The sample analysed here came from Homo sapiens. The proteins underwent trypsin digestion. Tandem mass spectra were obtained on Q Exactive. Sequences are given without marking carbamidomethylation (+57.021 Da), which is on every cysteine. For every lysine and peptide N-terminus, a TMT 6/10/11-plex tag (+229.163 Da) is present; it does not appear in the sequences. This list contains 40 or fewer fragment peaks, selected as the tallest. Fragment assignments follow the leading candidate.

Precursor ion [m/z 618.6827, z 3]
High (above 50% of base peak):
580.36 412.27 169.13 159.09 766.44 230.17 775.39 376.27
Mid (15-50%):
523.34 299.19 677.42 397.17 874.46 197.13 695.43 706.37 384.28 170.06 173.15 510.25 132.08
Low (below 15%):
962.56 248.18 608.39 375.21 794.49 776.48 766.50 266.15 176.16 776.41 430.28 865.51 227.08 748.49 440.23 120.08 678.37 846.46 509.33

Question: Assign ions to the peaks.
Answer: 580.36 y3, 412.27 b2-H3PO4, 169.13 int PV-CO, 159.09 imm. W, 766.44 y4, 230.17 cleaved tag, 775.39 b5-H2O, 376.27 y1, 523.34 y2, 397.17 b1, 874.46 b6-H2O, 197.13 int PV, 695.43 b5-H3PO4, 706.37 b4, 510.25 b2, 962.56 y6, 608.39 b4-H3PO4, 375.21 y4-NH3^2, 794.49 b6-H3PO4, 865.51 y5, 440.23 int PVWG, 120.08 imm. F, 509.33 b3-H3PO4

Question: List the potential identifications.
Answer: S[Phospho]LPVSVPVWGFK, 0.99

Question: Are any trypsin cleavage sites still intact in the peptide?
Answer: Zero missed sites.

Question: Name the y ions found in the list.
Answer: y1, y2, y3, y4, y5 and y6.